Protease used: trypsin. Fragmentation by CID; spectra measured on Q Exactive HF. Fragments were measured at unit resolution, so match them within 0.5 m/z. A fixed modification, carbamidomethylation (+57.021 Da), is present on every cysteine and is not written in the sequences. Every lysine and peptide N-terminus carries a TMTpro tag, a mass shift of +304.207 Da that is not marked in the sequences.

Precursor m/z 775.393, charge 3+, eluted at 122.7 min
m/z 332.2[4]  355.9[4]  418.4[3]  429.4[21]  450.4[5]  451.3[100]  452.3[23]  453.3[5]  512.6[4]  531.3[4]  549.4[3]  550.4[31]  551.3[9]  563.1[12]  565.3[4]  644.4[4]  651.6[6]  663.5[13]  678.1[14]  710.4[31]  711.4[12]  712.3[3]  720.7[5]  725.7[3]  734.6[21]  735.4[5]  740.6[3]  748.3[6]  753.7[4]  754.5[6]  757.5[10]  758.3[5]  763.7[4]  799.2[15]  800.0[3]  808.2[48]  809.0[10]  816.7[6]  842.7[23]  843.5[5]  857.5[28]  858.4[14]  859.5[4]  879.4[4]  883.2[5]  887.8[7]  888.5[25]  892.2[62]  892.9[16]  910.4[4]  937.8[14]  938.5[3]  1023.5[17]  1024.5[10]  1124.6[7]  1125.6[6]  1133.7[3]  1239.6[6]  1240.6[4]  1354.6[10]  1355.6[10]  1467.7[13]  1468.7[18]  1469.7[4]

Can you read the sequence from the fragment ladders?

The 3+ precursor at m/z 775.393 corresponds to a neutral mass of 2323.157 Da.

Starting from water plus a proton (19.018), the y series reads from the C-terminus:
y1 451.3: +432.3 = K(+304.21)
y2 550.4: +99.1 = V
y3 710.4: +160.0 = C(+57.02)
y4 857.5: +147.1 = a mass that would fit F, or M(+15.99)
Between the last y ion and the whole peptide (MH+): 1466.7 = an open gap

b series, read from the N-terminus, starting from a proton (1.007):
b2 565.3: +564.3 = a gap consistent with E + M, or F + L/I, or L/I + M(+15.99), or P + Y, after taking off the terminal +304.21
b 910.4: +345.1 = an open gap
b 1023.5: +113.1 = L/I
b 1124.6: +101.1 = T
b 1239.6: +115.0 = D
b 1354.6: +115.0 = D
b 1467.7: +113.1 = L/I

From these steps alone: [564.3][345.1]LTDDL[147.1]CVK. L = Leu or Ile.

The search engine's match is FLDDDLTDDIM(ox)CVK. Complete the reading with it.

(tmtpro)-FL weighs 564.360, for the gap of 564.3.
DDD weighs 345.081, for the gap of 345.1.
M(ox) weighs 147.035, for the gap of 147.1.
The whole peptide comes to 2323.157 Da, against 2323.157 measured.

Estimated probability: 99%
Assignments: 451.3 is y1, 808.2 is b11 2+, 710.4 is y3, 550.4 is y2, 857.5 is y4, 429.4 is y4 2+, 734.6 is b10 2+, 1023.5 is b6, 799.2 is b11-H2O 2+, 678.1 is b9 2+, 858.4 is y4 isotope, 937.8 is b13 2+, 1467.7 is b10, 711.4 is y3 isotope, 563.1 is b7 2+, 1024.5 is b6 isotope, 1354.6 is b9, 1355.6 is b9 isotope, 551.3 is y2 isotope, 1124.6 is b7, 1125.6 is b7 isotope, 1239.6 is b8, 565.3 is b2, 910.4 is b5, 1240.6 is b8 isotope, 355.9 is y3 2+